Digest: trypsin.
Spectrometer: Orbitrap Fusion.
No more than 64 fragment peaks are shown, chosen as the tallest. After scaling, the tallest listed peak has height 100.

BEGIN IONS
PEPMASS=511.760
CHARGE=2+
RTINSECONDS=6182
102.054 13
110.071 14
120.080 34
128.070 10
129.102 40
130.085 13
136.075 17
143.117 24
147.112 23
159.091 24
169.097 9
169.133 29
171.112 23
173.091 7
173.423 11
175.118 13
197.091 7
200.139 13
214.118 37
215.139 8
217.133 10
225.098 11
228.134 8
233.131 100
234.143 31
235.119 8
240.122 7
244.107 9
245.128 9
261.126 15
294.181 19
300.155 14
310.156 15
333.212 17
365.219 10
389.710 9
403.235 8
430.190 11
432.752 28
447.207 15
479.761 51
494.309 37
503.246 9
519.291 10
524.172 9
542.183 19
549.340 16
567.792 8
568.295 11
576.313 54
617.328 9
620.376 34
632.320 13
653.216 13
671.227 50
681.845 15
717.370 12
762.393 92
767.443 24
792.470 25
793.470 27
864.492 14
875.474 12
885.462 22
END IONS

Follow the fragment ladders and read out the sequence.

The 2+ precursor ion, m/z 511.760, has neutral mass 1021.505 Da.

y ladder from the C-terminus, baseline water + proton = 19.018:
y1 147.112: +128.094 = K
y2 234.143: +87.031 = S
y3 333.212: +99.069 = V
y4 519.291: +186.079 = W
y5 576.313: +57.022 = G
y6 762.393: +186.080 = W
y7 875.474: +113.081 = L/I
From the last y ion to the intact peptide (MH+): 147.04 = M(+15.99)

Stepping through the b ions from the N-terminus, beginning from a proton (1.007):
b2 261.126: +260.119 = possibly L/I + M(+15.99), or P + Y (order not shown)
b3 447.207: +186.081 = W

Peptide matched to the spectrum: M(ox)LWGWVSK, computed mass 1021.506 Da. The masses do not tell L from I, so that choice is not read from the ladders.

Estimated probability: 0.99
Annotated peaks:
129.102,y1-18
130.085,y1-17
147.112,y1
159.091,imm. W
233.131,a2
234.143,y2
261.126,b2
333.212,y3
447.207,b3
479.761,prec-64^2
503.246,prec-17^2
519.291,y4
576.313,y5
762.393,y6
875.474,y7